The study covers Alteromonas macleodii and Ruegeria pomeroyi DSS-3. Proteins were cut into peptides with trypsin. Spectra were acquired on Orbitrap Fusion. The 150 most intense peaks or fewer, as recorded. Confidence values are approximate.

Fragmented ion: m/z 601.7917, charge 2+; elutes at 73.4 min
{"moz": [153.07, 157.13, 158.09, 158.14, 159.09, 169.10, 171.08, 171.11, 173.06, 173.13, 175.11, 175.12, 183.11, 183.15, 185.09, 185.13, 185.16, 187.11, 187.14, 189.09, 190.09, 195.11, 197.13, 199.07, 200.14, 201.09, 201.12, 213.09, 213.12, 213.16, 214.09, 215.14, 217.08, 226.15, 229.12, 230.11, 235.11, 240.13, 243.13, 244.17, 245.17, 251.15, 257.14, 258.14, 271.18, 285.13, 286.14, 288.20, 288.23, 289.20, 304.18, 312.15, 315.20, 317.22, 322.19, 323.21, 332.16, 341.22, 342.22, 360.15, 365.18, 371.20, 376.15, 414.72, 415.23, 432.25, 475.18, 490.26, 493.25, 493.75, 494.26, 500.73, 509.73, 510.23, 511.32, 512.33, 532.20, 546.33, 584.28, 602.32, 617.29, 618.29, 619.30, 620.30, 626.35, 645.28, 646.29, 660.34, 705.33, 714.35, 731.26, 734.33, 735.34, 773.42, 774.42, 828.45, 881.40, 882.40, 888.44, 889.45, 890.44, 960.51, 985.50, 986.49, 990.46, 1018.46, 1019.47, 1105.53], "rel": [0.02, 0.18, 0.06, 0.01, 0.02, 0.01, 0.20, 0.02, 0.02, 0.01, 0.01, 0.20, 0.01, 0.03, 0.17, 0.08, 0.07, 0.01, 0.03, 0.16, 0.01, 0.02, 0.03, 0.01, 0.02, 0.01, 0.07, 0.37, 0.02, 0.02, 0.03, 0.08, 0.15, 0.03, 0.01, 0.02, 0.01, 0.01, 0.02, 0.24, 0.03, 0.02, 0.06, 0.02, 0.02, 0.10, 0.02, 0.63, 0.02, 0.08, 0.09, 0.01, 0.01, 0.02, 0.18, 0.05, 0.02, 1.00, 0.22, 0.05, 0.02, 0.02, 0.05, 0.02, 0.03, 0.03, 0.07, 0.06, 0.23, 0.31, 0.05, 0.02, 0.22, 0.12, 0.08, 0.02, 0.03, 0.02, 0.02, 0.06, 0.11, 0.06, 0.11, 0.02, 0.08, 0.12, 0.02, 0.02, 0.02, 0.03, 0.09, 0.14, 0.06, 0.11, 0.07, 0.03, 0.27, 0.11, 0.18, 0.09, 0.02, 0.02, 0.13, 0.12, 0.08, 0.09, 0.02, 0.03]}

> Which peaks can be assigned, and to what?
288.20 y2, 881.40 y7, 509.73 y8++, 175.12 y1, 157.13 a2, 322.19 b3, 734.33 y6, 510.23 y8++ 13C, 882.40 y7 13C, 619.30 y5, 304.18 b3-H2O, 1018.46 y8, 185.13 b2, 289.20 y2 13C, 158.09 y1-NH3, 490.26 y4, 1019.47 y8 13C, 271.18 y2-NH3, 584.28 b5, 620.30 y5 13C, 500.73 y8-H2O++, 158.14 a2 13C

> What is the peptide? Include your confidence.
AIHFDESDLR
ID confidence: 99%
Likely interfering peptide: TDPDFDGLPPK/2 at m/z 601.29, with 217.08 b2, 244.17 y2, 341.22 y3, 511.32 y5, 626.35 y6, 773.42 y7, 888.44 y8, 985.50 y9